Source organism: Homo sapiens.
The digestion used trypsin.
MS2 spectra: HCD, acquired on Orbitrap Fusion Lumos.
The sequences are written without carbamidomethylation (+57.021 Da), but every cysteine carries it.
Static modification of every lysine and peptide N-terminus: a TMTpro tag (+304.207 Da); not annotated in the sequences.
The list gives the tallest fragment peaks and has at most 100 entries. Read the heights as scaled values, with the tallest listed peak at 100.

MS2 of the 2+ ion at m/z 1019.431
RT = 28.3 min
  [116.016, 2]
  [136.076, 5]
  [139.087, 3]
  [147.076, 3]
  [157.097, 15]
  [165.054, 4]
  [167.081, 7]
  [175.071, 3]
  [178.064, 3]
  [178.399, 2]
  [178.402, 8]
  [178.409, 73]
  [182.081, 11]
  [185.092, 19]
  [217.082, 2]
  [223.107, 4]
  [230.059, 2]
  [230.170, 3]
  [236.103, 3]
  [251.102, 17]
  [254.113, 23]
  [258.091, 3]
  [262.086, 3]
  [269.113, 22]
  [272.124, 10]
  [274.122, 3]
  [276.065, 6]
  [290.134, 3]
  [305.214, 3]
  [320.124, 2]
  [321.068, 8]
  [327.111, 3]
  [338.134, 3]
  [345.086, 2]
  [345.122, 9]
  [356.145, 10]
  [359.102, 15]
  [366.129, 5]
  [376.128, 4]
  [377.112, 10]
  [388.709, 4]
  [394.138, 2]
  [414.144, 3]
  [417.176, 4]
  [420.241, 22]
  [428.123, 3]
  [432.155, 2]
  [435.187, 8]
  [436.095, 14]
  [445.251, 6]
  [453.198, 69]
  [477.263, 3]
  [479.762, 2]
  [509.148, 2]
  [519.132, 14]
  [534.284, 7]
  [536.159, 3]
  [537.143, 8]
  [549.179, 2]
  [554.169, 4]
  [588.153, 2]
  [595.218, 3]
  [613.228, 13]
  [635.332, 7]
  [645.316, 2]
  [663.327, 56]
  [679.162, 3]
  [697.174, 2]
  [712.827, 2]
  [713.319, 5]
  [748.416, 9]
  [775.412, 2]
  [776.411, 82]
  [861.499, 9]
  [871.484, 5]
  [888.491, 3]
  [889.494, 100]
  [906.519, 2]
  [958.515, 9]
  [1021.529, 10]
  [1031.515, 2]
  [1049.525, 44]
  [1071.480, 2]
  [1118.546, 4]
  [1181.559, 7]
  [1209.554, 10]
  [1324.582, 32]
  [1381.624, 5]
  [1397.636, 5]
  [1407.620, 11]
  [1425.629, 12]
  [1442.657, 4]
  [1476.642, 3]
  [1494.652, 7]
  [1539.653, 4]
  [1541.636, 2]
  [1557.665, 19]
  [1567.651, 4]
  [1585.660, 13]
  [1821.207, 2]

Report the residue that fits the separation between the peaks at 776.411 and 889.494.
The distance between the peaks is 113.083, which fits the residue mass of leucine or isoleucine (L/I), 113.084.

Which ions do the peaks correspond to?
182.08 (y1 +Y), 269.11 (y2 +S), 356.15 (y3 +S), 453.20 (y4 +P), 613.23 (y5 +C), 420.24 (b1 +D), 477.26 (b2 +G), 534.28 (b3 +G), 663.33 (b4 +E), 776.41 (b5 +L), 889.49 (b6 +L), 1049.53 (b7 +C), 1209.55 (b8 +C), 1324.58 (b9 +D), 1425.63 (b10 +T), 1585.66 (b11 +C), 251.10 (y2-H2O), 338.13 (y3-H2O), 435.19 (y4-H2O), 595.22 (y5-H2O), 645.32 (b4-H2O), 871.48 (b6-H2O), 1031.52 (b7-H2O), 1407.62 (b10-H2O), 1567.65 (b11-H2O), 635.33 (a4), 748.42 (a5), 861.50 (a6), 1021.53 (a7), 1181.56 (a8), 1397.64 (a10), 1557.67 (a11), 147.08 (int. SS-CO), 157.10 (int. PS-CO), 167.08 (int. PS-H2O), 175.07 (int. SS), 185.09 (int. PS), 217.08 (int. DT), 254.11 (int. PSS-H2O), 258.09 (int. CP), 262.09 (int. TC), 272.12 (int. PSS), 274.12 (int. LC), 276.07 (int. CD), 321.07 (int. CC), 327.11 (int. CPS-H2O), 345.12 (int. CPS), 359.10 (int. CDT-H2O), 377.11 (int. CDT), 432.16 (int. CPSS), 436.10 (int. CCD), 537.14 (int. CCDT), 549.18 (int. LCCD), 136.08 (immonium Y), 305.21 (whole tag)

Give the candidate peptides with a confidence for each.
{"DGGELLCCDTCPSSY": "99%"}

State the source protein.
Chromodomain-helicase-DNA-binding protein 4 (CHD4, Q14839), residues 457 to 471.

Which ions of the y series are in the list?
y1, y2, y3, y4 and y5.